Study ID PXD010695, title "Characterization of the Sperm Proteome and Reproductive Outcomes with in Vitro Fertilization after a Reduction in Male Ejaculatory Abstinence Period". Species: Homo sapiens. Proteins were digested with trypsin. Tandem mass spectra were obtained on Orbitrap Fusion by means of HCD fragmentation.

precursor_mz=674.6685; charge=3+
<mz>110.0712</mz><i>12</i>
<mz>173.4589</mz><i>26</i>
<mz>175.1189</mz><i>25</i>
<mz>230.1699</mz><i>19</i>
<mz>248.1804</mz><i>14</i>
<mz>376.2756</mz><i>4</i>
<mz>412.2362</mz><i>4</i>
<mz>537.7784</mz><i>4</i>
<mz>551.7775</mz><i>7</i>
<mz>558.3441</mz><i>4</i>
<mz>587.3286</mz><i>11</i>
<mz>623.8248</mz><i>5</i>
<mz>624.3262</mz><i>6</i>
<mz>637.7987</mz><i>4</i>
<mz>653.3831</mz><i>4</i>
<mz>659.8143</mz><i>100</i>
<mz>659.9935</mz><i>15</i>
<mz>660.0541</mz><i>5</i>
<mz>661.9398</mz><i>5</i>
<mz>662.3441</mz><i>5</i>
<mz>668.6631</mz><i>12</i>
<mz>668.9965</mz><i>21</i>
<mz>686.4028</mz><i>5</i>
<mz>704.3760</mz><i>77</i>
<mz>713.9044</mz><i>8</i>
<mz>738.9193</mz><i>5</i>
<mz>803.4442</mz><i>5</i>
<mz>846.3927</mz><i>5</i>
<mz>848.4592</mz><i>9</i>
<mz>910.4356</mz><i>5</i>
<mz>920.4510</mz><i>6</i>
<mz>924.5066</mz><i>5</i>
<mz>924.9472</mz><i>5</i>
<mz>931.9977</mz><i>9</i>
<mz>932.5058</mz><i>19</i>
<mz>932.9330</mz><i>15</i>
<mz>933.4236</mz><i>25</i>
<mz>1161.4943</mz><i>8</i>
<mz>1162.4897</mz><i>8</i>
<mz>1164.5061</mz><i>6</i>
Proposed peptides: {"[TMT6plex]-TVQQHAGETDPVTTMR and a sodium ion in place of a proton (+21.982 Da), position not fixed by the fragments": "40%", "another sequence or form": "60%"}
Observed mass: 2020.984 Da
What each peak is: 110.07 immonium H, 175.12 y1, 230.17 tag ion, 412.24 b5^2, 551.78 b8^2, 558.34 b3, 659.81 b10^2, 668.66 precursor-H2O^3, 669.00 precursor-NH3^3, 686.40 b4, 704.38 y6, 846.39 y15^2, 920.45 y8